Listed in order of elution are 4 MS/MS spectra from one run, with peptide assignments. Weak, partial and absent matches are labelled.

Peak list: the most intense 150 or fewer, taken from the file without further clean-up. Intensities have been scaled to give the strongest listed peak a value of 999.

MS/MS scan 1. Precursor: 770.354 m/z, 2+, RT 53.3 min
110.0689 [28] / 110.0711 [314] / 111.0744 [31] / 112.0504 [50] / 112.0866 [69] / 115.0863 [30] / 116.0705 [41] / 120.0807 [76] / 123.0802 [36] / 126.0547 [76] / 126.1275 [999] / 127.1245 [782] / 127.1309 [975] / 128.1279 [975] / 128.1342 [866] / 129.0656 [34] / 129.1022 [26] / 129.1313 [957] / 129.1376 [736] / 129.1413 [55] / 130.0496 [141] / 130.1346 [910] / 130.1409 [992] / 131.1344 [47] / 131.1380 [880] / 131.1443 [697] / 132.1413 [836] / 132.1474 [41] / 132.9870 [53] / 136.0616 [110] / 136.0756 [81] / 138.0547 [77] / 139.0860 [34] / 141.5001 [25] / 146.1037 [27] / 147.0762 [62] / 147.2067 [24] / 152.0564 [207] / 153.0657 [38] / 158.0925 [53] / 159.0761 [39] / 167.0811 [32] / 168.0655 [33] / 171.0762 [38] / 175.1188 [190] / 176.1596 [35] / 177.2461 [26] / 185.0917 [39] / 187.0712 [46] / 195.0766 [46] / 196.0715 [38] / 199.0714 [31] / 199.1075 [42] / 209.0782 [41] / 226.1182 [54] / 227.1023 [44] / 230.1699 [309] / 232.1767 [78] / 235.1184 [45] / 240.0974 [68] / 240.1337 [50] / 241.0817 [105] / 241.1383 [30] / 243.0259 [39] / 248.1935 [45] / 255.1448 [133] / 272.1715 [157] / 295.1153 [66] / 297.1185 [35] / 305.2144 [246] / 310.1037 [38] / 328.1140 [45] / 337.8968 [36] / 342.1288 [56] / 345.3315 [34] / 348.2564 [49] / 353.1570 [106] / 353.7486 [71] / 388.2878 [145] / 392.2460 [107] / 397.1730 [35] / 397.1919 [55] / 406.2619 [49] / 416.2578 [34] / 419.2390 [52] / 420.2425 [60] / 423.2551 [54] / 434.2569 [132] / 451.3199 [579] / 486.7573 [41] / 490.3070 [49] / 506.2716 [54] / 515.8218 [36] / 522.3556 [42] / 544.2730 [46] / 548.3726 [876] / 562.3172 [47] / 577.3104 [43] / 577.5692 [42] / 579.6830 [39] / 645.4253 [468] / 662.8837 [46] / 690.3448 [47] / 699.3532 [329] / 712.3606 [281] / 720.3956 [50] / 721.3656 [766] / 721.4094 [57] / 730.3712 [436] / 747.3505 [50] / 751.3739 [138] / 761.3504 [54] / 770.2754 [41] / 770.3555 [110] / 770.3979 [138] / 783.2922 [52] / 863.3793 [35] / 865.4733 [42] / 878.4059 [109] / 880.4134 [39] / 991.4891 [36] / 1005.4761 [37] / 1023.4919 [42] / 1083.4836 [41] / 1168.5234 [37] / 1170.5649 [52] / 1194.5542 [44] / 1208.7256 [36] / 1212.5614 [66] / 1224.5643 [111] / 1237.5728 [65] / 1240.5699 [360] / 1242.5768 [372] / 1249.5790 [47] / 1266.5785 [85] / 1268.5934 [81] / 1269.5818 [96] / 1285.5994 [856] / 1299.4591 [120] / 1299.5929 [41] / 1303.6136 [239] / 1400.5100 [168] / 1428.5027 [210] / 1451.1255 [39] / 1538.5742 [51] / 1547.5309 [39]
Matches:
1. (tmtpro)-STS(ph)ESSASFPR	more likely than not, 65%
2. (tmtpro)-ST(ph)SESSASFPR	less likely, 30%
The doubt is over which residue is modified.
Protein match: KICSTOR complex protein SZT2 (Szt2, A2A9C3)
Precursor neutral mass: 1538.693 Da
Peak identities under the best match:
immonium R-NH3	112.0866
immonium F	120.0807
reporter	126.1275
reporter	127.1245
reporter	127.1309
reporter	128.1279
reporter	128.1342
reporter	129.1313
reporter	129.1376
reporter	129.1413
reporter	130.1346
reporter	130.1409
reporter	131.1344
reporter	131.1380
reporter	131.1443
reporter	132.1413
reporter	132.1474
y1-NH3+	158.0925
y1+	175.1188
y2-NH3+	255.1448
y2+	272.1715
tag ion	305.2144
b1+	392.2460
y3+	419.2390
y4+	506.2716
b3-H3PO4+	562.3172
y5+	577.3104
prec-H3PO4++	721.3656
y7+	751.3739
prec-H2O++	761.3504
prec++	770.3555
y8+	880.4134
b8-H3PO4+	1023.4919
b9-H3PO4+	1170.5649

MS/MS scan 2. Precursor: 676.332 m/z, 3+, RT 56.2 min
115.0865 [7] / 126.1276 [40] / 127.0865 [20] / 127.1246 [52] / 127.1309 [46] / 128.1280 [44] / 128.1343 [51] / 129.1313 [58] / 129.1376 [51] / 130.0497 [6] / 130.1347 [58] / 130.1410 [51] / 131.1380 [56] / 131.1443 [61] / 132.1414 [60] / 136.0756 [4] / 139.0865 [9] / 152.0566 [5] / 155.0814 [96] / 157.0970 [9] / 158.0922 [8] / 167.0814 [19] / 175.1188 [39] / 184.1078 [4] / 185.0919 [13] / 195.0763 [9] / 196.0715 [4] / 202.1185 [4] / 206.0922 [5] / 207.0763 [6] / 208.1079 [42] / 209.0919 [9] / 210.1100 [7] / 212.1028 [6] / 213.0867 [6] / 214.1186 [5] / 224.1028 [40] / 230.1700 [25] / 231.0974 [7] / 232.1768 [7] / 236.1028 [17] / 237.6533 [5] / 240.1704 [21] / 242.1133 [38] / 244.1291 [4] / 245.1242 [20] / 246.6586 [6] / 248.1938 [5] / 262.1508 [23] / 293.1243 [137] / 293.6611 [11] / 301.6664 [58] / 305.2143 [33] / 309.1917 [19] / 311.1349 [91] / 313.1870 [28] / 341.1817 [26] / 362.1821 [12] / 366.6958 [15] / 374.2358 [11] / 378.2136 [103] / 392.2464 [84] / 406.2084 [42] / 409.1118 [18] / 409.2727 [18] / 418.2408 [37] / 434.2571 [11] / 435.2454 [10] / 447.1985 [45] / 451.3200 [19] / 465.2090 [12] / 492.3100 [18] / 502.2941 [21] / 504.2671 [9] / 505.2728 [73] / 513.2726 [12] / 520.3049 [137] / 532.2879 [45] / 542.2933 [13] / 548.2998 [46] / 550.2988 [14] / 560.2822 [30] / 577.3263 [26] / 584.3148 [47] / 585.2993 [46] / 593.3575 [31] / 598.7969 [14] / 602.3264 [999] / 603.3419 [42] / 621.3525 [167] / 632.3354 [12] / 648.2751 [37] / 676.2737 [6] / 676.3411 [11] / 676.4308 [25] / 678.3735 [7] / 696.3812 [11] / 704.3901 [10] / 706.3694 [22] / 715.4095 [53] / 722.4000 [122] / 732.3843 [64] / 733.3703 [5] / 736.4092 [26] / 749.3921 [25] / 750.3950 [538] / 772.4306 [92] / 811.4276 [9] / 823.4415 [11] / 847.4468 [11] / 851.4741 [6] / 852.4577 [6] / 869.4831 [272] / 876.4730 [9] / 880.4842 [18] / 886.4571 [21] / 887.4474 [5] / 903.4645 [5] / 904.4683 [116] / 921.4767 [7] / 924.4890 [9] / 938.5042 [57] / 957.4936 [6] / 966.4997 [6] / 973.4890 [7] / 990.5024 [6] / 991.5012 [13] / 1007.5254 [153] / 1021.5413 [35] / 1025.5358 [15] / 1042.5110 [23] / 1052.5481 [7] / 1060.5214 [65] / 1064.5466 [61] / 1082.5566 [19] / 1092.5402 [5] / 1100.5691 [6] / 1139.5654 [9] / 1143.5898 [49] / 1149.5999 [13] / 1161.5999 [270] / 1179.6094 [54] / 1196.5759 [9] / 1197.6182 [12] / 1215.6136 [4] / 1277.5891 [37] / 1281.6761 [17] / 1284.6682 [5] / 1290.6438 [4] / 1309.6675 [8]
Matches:
1. (tmtpro)-SQTEPGSS(ph)PGIPSGVSR	almost certain, 99%
Molecular formula: C75[13C]7H137N22[15N]2O33P
Matched intensity: 69%
Cleavages seen: 15 of 16
Precursor neutral mass: 2025.974 Da
Peak identities:
reporter	126.1276
internal PG-CO	127.0865
reporter	127.1246
reporter	127.1309
reporter	128.1280
reporter	128.1343
reporter	129.1313
reporter	129.1376
reporter	130.1347
reporter	130.1410
reporter	131.1380
reporter	131.1443
reporter	132.1414
internal PG	155.0814
internal GV	157.0970
y1-NH3+	158.0922
internal PS-H2O	167.0814
y1+	175.1188
internal PS	185.0919
internal TE-H2O	213.0867
internal PGS-H2O	224.1028
internal TE	231.0974
internal PGS	242.1133
internal SGV	244.1291
y2-NH3+	245.1242
y2+	262.1508
y6++	301.6664
tag ion	305.2143
internal PSGV	341.1817
b1+	392.2464
internal PGSS(ph)	409.1118
y4+	418.2408
y9++	435.2454
a2+	492.3100
b2-H2O+	502.2941
y5+	505.2728
y11-H3PO4++	513.2726
b2+	520.3049
y6-H2O+	584.3148
y6-NH3+	585.2993
a3+	593.3575
y6+	602.3264
b3-H2O+	603.3419
b3+	621.3525
y7+	715.4095
a4+	722.4000
b4-H2O+	732.3843
b4-NH3+	733.3703
b4+	750.3950
y8+	772.4306
b5+	847.4468
y9-H2O+	851.4741
y9-NH3+	852.4577
y9+	869.4831
a6+	876.4730
b6-H2O+	886.4571
b6-NH3+	887.4474
b6+	904.4683
y10-H3PO4+	938.5042
b7-H2O+	973.4890
b7+	991.5012
y11-H3PO4+	1025.5358
b8-H3PO4+	1060.5214
y12-H3PO4+	1082.5566
y13-H3PO4+	1179.6094
y13+	1277.5891

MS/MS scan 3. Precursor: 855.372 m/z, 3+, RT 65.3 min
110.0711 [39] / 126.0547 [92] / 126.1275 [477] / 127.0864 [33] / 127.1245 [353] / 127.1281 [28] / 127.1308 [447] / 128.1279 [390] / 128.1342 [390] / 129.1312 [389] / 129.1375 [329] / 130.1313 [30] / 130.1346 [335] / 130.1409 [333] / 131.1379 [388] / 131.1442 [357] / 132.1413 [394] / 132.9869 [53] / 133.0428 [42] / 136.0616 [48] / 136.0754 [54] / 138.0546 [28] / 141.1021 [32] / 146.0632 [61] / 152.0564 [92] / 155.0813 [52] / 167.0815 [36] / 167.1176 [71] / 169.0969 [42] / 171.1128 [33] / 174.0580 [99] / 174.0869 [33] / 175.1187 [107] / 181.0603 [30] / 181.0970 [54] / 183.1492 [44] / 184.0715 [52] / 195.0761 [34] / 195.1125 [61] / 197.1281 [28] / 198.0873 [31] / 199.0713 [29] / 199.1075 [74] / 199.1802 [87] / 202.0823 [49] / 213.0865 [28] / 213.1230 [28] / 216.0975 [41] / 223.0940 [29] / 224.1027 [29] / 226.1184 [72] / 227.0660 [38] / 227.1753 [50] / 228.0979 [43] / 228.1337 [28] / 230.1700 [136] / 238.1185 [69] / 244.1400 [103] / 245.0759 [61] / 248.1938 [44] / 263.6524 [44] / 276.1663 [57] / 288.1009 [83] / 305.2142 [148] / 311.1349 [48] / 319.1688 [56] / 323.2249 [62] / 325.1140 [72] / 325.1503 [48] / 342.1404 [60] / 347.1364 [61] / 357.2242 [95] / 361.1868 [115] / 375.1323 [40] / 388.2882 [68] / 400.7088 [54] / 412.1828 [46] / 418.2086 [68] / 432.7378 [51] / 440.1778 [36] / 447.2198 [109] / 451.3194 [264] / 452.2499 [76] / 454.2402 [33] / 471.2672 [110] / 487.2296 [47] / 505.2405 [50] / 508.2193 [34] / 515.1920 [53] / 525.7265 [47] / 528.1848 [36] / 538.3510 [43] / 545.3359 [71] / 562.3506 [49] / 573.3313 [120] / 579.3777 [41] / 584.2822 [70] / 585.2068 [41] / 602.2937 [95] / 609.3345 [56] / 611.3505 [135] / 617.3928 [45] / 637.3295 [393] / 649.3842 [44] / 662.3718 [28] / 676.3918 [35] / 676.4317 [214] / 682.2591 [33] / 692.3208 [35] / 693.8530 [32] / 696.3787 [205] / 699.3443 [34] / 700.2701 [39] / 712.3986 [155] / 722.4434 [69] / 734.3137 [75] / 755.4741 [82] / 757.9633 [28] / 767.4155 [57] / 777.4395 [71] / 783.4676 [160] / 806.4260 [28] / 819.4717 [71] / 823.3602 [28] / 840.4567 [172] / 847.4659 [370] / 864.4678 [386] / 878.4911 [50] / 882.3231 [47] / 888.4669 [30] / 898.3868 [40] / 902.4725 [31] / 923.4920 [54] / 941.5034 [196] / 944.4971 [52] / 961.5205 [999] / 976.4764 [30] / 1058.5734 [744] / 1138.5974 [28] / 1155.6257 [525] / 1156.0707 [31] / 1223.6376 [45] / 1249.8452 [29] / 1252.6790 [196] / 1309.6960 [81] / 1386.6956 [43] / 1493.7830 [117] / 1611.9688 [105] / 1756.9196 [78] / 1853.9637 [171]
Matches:
1. (ac)-MNSGT(ph)PPPS(ph)PSGPPPPPAPQPQAR	highly likely, 95%
Molecular formula: C105H164N30O39P2S
Matched intensity: 54%
Cleavages seen: 15 of 23
Protein match: Wolframin (Wfs1, P56695)
Precursor neutral mass: 2563.094 Da
Peak identities:
reporter	126.1275
reporter	127.1245
reporter	127.1281
reporter	127.1308
reporter	128.1279
reporter	128.1342
reporter	129.1312
reporter	129.1375
reporter	130.1313
reporter	130.1346
reporter	130.1409
reporter	131.1379
reporter	131.1442
reporter	132.1413
a1+	146.0632
b1+	174.0580
y1+	175.1187
b2+	288.1009
a3+	347.1364
b3+	375.1323
y8++	432.7378
y4-NH3+	454.2402
y4+	471.2672
b5-H3PO4+	515.1920
y6+	696.3787
y7+	767.4155
y8+	864.4678
y9-NH3+	944.4971
y9+	961.5205
y19++	976.4764
y10+	1058.5734
y11-NH3+	1138.5974
y11+	1155.6257
y12+	1252.6790
y13+	1309.6960
y15+	1493.7830
y18-H3PO4+	1756.9196
y19-H3PO4+	1853.9637

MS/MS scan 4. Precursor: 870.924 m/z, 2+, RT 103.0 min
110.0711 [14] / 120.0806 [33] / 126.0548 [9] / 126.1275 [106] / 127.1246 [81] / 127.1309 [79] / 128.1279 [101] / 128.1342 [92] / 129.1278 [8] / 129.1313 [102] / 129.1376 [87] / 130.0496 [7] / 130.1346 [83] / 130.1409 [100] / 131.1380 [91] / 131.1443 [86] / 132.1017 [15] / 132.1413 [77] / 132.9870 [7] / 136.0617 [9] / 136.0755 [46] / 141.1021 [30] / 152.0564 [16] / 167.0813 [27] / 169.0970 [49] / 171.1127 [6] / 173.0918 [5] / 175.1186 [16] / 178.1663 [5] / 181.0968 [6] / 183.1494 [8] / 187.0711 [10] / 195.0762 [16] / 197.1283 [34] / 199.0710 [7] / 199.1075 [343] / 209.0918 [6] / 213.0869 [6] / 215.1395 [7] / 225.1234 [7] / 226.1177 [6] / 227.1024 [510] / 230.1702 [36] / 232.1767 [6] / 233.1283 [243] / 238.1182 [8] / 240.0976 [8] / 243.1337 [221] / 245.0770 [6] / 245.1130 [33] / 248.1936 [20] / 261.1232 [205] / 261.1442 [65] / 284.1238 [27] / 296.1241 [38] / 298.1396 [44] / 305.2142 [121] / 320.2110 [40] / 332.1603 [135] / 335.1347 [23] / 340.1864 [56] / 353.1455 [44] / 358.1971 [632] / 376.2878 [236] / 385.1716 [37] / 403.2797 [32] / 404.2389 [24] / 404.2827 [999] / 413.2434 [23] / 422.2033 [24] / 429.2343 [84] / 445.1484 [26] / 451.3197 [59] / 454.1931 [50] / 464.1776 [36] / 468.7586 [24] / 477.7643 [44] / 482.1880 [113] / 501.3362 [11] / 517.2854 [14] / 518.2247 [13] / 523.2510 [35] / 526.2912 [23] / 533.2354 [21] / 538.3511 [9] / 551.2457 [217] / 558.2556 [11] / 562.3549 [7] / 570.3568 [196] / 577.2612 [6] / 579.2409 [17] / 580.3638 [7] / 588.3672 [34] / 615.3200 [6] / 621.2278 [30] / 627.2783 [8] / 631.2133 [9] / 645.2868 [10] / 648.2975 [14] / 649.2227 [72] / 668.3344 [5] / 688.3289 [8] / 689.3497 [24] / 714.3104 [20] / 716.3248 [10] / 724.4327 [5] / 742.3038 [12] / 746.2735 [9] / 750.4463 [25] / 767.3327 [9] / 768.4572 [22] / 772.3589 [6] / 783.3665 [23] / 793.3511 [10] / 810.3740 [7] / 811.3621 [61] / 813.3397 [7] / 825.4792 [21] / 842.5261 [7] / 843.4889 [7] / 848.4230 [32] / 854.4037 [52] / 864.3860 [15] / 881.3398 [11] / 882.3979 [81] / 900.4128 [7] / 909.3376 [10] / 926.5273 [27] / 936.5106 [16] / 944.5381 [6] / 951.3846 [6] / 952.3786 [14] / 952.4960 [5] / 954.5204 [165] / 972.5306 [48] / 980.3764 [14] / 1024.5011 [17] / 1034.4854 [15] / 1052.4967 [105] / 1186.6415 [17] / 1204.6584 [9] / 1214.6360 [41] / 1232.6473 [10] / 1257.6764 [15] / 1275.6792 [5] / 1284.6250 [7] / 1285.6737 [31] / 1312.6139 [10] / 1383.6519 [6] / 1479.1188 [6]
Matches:
1. (tmtpro)-VPS(ph)PTGEPYAPEL	more likely than not, 80%
2. (tmtpro)-VPSPT(ph)GEPYAPEL	less likely, 15%
The doubt is over which residue is modified.
Protein match: Molybdate-anion transporter (Mfsd5, Q921Y4)
Precursor neutral mass: 1739.833 Da
Peak identities under the best match:
reporter	126.1275
reporter	127.1246
reporter	127.1309
reporter	128.1279
reporter	128.1342
reporter	129.1278
reporter	129.1313
reporter	129.1376
reporter	130.1346
reporter	130.1409
reporter	131.1380
reporter	131.1443
reporter	132.1413
immonium Y	136.0755
internal AP-CO	141.1021
internal AP	169.0970
internal PT-CO	171.1127
internal PT-H2O	181.0968
internal GE	187.0711
internal PT	199.1075
internal EP-H2O	209.0918
internal EP	227.1024
internal PY-CO	233.1283
y2-H2O+	243.1337
internal PY	261.1232
y2+	261.1442
internal GEP	284.1238
internal APE	298.1396
tag ion	305.2142
internal PYA	332.1603
y3-H2O+	340.1864
y3+	358.1971
a1+	376.2878
internal PTGE	385.1716
b1+	404.2827
y4+	429.2343
b2+	501.3362
internal PYAPE	558.2556
b3-H3PO4+	570.3568
internal PTGEPY	645.2868
internal PS(ph)PTGE	649.2227
b3+	668.3344
y6+	689.3497
b5-H3PO4+	768.4572
b6-H3PO4+	825.4792
b5-H2O+	848.4230
b7-H3PO4+	954.5204
a7+	1024.5011
b7-H2O+	1034.4854
b7+	1052.4967
b9-H3PO4+	1214.6360
a9+	1284.6250
b10-H3PO4+	1285.6737
b9+	1312.6139
b10+	1383.6519

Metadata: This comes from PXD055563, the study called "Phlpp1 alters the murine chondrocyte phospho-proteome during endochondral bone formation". Source organism: Mus musculus. Experimental condition: material: chondrocytes; extract: phosphopeptide enriched (Fe-NTA); fraction: 10. Digestion: trypsin. The mass spectrometer used for acquisition was Orbitrap Fusion Lumos.